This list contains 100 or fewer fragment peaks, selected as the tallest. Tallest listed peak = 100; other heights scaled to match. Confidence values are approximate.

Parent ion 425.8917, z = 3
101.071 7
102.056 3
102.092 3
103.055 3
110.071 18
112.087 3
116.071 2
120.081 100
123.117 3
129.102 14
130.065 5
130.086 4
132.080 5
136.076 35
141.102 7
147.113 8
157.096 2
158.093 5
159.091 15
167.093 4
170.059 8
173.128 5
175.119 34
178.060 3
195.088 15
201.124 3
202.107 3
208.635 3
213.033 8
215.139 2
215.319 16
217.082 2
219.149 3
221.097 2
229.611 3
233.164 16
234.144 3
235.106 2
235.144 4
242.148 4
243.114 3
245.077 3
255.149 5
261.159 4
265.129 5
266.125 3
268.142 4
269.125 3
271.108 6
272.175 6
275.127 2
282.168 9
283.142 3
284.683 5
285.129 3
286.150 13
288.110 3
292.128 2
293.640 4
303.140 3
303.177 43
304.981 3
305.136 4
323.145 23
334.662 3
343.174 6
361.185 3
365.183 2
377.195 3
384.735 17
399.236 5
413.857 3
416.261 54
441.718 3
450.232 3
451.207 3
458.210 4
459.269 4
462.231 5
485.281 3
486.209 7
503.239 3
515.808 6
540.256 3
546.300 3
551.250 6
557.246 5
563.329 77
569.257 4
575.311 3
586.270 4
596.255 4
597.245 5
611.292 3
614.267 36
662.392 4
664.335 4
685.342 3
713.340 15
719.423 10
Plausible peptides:
#1 GHQYAGVFLQR	very strong, 99%
Modifications: none
Chemical formula: C58H86N18O15
Monoisotopic mass: 1274.6520 Da
Backbone bonds with an ion: 9 of 10
Neutral mass: 1274.653 Da
Identified fragments:
175.119  y1
303.177  y2
416.261  y3
208.635  y3^2
563.329  y4
282.168  y4^2
662.392  y5
719.423  y6
195.088  b2
323.145  b3
486.209  b4
557.246  b5
614.267  b6
713.340  b7
158.093  y1-17
286.150  y2-17
399.236  y3-17
546.300  y4-17
305.136  b3-18
596.255  b6-18
597.245  b6-17
167.093  a2
586.270  a6
685.342  a7
129.102  internal GV-28
157.096  internal GV
233.164  internal FL-28
235.106  internal YA
242.148  internal LQ
261.159  internal FL
266.125  internal HQ
292.128  internal QY
101.071  imm(Q)
110.071  imm(H)
112.087  imm(R-17)
120.081  imm(F)
136.076  imm(Y)

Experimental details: Digested with trypsin. Setup: Q Exactive HF-X, HCD.